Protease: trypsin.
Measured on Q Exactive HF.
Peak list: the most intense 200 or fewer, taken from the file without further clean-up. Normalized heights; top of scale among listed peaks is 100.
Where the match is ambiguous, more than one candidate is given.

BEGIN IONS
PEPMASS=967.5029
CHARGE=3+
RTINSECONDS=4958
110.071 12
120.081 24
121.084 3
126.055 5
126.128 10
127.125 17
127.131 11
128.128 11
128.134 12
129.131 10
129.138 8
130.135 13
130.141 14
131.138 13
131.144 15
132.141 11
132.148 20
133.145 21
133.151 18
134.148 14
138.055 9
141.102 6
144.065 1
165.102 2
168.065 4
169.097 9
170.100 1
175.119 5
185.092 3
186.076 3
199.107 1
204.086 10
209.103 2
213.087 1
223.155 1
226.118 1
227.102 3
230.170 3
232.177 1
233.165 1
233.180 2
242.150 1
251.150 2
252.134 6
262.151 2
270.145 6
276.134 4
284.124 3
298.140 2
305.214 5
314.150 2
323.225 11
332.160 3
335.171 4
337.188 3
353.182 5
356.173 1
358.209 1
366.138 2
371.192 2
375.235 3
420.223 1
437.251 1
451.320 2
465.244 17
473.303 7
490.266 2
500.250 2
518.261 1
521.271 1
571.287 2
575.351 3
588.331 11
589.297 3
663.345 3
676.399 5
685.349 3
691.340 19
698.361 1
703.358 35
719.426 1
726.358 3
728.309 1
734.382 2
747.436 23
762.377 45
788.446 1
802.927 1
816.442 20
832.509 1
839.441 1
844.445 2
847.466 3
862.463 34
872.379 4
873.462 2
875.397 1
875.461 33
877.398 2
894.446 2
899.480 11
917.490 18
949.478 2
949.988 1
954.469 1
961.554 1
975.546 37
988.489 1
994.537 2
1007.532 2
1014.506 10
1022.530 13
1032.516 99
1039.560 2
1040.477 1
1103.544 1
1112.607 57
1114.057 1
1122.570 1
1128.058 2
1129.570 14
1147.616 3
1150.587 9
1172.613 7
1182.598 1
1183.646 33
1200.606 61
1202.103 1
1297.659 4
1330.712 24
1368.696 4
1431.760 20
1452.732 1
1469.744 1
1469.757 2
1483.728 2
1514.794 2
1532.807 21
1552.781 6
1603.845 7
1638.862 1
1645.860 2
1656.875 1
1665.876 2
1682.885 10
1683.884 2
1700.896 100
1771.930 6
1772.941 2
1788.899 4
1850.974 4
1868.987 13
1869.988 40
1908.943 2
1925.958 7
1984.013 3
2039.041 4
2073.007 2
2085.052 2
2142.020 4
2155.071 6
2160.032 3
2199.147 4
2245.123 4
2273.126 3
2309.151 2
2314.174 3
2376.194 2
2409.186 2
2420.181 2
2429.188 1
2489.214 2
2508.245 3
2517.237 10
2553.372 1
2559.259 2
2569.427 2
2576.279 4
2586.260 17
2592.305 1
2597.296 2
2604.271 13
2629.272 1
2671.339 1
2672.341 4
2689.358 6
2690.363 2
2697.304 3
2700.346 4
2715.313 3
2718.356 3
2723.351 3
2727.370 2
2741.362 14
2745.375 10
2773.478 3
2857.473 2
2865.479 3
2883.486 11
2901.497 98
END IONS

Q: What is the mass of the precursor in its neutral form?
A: M = (m/z − 1.00728) × 3 = 2899.487 Da.

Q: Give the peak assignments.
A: 175.119 -> y1 +R; 262.151 -> y2 +S; 375.235 -> y3 +L; 575.351 -> y5 +TV; 676.399 -> y6 +T; 747.436 -> y7 +A; 862.463 -> y8 +D; 975.546 -> y9 +L; 1112.607 -> y10 +H; 1183.646 -> y11 +A; 1330.712 -> y12 +F; 1431.760 -> y13 +T; 1532.807 -> y14 +T; 1603.845 -> y15 +A; 1700.896 -> y16 +P; 1771.930 -> y17 +A; 1868.987 -> y18 +P; 1984.013 -> y19 +D; 2085.052 -> y20 +T; 473.303 -> b2 +[+304.2071]-PA; 588.331 -> b3 +D; 703.358 -> b4 +D; 816.442 -> b5 +L; 917.490 -> b6 +T; 1032.516 -> b7 +D; 1129.570 -> b8 +P; 1200.606 -> b9 +A; 1297.659 -> b10 +P; 1368.696 -> b11 +A; 1469.744 -> b12 +T; 1788.899 -> b15 +TFA; 1925.958 -> b16 +H; 2039.041 -> b17 +L; 358.209 -> y3-NH3; 844.445 -> y8-H2O; 1514.794 -> y14-H2O; 1682.885 -> y16-H2O; 1850.974 -> y18-H2O; 685.349 -> b4-H2O; 899.480 -> b6-H2O; 1014.506 -> b7-H2O; 1182.598 -> b9-H2O; 1552.781 -> b13-H2O; 954.469 -> b16-H2O++; 2409.186 -> b21-H2O; 2508.245 -> b22-H2O; 788.446 -> a5; 1172.613 -> a9; 141.102 -> internal PA-CO; 169.097 -> internal PA; 185.092 -> internal DP-CO; 209.103 -> internal AH; 213.087 -> internal DP; 223.155 -> internal HL-CO; 251.150 -> internal HL; 252.134 -> internal PAT-H2O; 270.145 -> internal PAT; 284.124 -> internal DPA; 337.188 -> internal PAPA; 356.173 -> internal FAH; 371.192 -> internal PATT; 518.261 -> internal PATTF; 589.297 -> internal PATTFA; 110.071 -> H immonium; 120.081 -> F immonium; 305.214 -> cleaved tag; 126.128 -> tag reporter; 127.125 -> tag reporter; 127.131 -> tag reporter; 128.128 -> tag reporter; 128.134 -> tag reporter; 129.131 -> tag reporter; 129.138 -> tag reporter; 130.135 -> tag reporter; 130.141 -> tag reporter; 131.138 -> tag reporter; 131.144 -> tag reporter; 132.141 -> tag reporter; 132.148 -> tag reporter; 133.145 -> tag reporter; 133.151 -> tag reporter; 134.148 -> tag reporter; 121.084 -> F immonium M+1; 170.100 -> internal PA M+1; 1683.884 -> y16-H2O M+1; 1772.941 -> y17 M+1

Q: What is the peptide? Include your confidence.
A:
  [+304.2071]-PADDLTDPAPATTFAHLDATTVLSR [99%]